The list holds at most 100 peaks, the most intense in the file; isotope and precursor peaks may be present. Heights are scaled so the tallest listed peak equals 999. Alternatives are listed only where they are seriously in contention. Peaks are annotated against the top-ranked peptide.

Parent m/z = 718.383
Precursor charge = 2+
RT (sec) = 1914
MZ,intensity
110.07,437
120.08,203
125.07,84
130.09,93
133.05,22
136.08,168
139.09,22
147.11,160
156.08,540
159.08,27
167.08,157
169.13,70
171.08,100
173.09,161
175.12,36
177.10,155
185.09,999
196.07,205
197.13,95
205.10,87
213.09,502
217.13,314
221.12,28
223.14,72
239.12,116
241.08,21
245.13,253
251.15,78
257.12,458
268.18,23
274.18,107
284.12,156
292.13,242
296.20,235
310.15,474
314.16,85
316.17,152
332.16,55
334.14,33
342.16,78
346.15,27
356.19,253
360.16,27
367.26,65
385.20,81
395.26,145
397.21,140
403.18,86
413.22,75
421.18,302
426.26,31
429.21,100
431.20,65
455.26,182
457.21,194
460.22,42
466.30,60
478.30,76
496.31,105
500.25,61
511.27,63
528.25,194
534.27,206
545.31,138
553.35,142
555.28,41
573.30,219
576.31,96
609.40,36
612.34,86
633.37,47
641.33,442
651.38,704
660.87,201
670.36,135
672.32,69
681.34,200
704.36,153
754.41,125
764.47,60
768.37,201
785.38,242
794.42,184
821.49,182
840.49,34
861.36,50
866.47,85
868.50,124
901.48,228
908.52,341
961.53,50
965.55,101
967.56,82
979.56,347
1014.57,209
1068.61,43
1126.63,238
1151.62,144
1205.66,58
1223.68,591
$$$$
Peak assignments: 156.08: y1, 257.12: y2, 356.19: y3, 455.26: y4, 651.38: y6, 764.47: y7, 821.49: y8, 908.52: y9, 979.56: y10, 1126.63: y11, 1223.68: y12, 660.87: y13(2+), 213.09: b2, 457.21: b4, 528.25: b5, 785.38: b8, 239.12: y2-H2O, 633.37: y6-H2O, 1205.66: y12-H2O, 292.13: b3-H2O, 185.09: a2, 429.21: a4, 500.25: a5, 217.13: int. PF-CO, 245.13: int. PF, 296.20: int. PVV, 316.17: int. PFA, 395.26: int. PVVV, 413.22: int. PPFA, 496.31: int. PVVVT, 573.30: int. PFASGL, 110.07: imm. H, 120.08: imm. F
Top candidate: DPPFASGLPVVVTH, 0.99
Mods: none
Bonds covered: 12 of 13
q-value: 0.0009

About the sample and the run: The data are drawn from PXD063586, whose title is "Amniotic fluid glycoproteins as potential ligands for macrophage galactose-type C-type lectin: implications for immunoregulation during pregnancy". The sample material stems from Homo sapiens. The study tests whether human amniotic fluid glycoproteins bind the macrophage galactose-type C-type lectin (MGL, CLEC10A), a possible immunoregulatory route during pregnancy. Amniotic fluid proteins were isolated by MGL pull-down and by the GalNAc-binding lectins WFL and VVL, and identified by LC-MS/MS. MGL-isolated proteins were also separated by gel into fractions. Recorded for this sample: material: amniotic fluid. Proteins were cut into peptides with trypsin. Tandem mass spectra were obtained on Orbitrap Exploris 480.